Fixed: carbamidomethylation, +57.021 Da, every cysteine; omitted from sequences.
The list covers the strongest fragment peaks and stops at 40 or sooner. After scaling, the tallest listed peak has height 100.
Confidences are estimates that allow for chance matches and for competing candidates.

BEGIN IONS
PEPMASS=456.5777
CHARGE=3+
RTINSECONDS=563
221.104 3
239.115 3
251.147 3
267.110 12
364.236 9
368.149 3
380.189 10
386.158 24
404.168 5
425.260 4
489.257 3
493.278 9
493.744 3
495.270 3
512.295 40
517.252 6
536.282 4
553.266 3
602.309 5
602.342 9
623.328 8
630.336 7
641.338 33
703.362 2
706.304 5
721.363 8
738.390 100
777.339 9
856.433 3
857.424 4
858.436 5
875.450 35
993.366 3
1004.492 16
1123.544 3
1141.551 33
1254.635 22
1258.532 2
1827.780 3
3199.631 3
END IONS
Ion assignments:
| m/z | ion |
|---|---|
| 425.26 | y3+ |
| 512.30 | y4+ |
| 641.34 | y5+ |
| 738.39 | y6+ |
| 875.45 | y7+ |
| 1004.49 | y8+ |
| 1141.55 | y9+ |
| 1254.64 | y10+ |
| 364.24 | b3+ |
| 493.28 | b4+ |
| 630.34 | b5+ |
| 856.43 | b7+ |
| 495.27 | y4-NH3+ |
| 623.33 | y5-H2O+ |
| 721.36 | y6-NH3+ |
| 493.74 | y8-H2O++ |
| 1123.54 | y9-H2O+ |
| 602.34 | a5+ |
| 239.12 | internal-HE-CO |
| 267.11 | internal-HE |
| 386.16 | internal-HEH-H2O |
| 404.17 | internal-HEH |
| 517.25 | internal-LHEH |
Rank 1: LLHEHPESLHR (0.99)
Formula: C60H94N20O17
Theoretical neutral mass: 1366.7106 Da
Mass error: +0.5 ppm
Share of listed intensity explained: 85%
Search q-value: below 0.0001
Measured neutral mass: 1366.711 Da
Order taken from the database: L9-R11

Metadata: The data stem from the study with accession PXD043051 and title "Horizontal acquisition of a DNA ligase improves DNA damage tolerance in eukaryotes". The sample was sourced from Adineta vaga. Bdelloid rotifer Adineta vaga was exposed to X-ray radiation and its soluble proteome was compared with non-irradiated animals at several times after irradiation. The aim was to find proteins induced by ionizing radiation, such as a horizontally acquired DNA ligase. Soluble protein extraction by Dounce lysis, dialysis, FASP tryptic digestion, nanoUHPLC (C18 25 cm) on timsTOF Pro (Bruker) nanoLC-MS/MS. Conditions of this sample: material: whole animal soluble protein extract. Digestion protease: trypsin. Which instrument? timsTOF Pro.